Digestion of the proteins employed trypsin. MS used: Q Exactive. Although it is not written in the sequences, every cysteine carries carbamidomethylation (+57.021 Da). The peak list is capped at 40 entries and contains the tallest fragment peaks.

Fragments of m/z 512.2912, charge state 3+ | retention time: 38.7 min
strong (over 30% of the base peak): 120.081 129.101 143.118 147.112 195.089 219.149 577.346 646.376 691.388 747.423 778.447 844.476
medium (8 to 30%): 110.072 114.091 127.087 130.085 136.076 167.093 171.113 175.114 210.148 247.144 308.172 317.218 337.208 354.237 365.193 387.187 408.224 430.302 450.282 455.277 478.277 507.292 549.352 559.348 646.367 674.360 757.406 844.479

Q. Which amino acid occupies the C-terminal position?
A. The residue is lysine (K).

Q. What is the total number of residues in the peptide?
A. The peptide is 15 residues long.

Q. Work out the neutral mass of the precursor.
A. M = (m/z − 1.00728) × 3 = 1533.852 Da.

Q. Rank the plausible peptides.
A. GLGHIVNPTSELGIK
Probability: 0.99

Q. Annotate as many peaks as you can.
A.
| m/z | ion |
|---|---|
| 147.112 | y1 |
| 317.218 | y3 |
| 430.302 | y4 |
| 559.348 | y5 |
| 646.376 | y6 |
| 747.423 | y7 |
| 844.479 | y8 |
| 171.113 | b2 |
| 365.193 | b4 |
| 478.277 | b5 |
| 577.346 | b6 |
| 691.388 | b7 |
| 129.101 | y1-H2O |
| 130.085 | y1-NH3 |
| 674.360 | b7-NH3 |
| 143.118 | a2 |
| 450.282 | a5 |
| 549.352 | a6 |
| 167.093 | int(GH-CO) |
| 195.089 | int(GH) |
| 308.172 | int(LGH) |
| 387.187 | int(SELG) |
| 110.072 | imm(H) |

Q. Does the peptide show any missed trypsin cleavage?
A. None present.

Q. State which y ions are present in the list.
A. y1, y3, y4, y5, y6, y7 and y8.

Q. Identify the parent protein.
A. Dolichyl-diphosphooligosaccharide--protein glycosyltransferase 48 kDa subunit (LOC112276933, A9SFI1, Physcomitrium patens), residues 190 to 204.